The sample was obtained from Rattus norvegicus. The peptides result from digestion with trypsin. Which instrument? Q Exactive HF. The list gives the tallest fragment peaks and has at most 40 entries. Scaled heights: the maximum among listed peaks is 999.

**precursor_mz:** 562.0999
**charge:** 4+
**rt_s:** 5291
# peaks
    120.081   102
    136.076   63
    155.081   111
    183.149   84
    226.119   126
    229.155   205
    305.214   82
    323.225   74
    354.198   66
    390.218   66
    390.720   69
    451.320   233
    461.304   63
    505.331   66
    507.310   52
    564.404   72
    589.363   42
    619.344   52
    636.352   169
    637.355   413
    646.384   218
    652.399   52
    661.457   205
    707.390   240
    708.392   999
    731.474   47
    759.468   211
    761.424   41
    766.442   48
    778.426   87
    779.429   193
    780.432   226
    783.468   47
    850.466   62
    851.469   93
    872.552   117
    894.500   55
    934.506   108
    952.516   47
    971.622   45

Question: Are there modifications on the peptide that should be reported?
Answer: Yes, it carries a TMTpro tag on the N-terminus and a TMTpro tag on K16.

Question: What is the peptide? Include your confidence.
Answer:
1. [TMTpro]-GVQGIIVVNTEGIPIK[TMTpro] (0.99)

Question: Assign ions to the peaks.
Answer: 451.320 -> y1, 646.384 -> b4, 759.468 -> b5, 661.457 -> y3, 872.552 -> b6, 305.214 -> cleaved tag, 564.404 -> y2, 461.304 -> b2, 731.474 -> a5, 971.622 -> b7, 589.363 -> b3

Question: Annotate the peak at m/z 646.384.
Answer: Peak m/z 646.384 -> b4: the first 4 residues (GVQG), charge 1+.

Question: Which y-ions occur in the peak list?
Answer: y1, y2 and y3.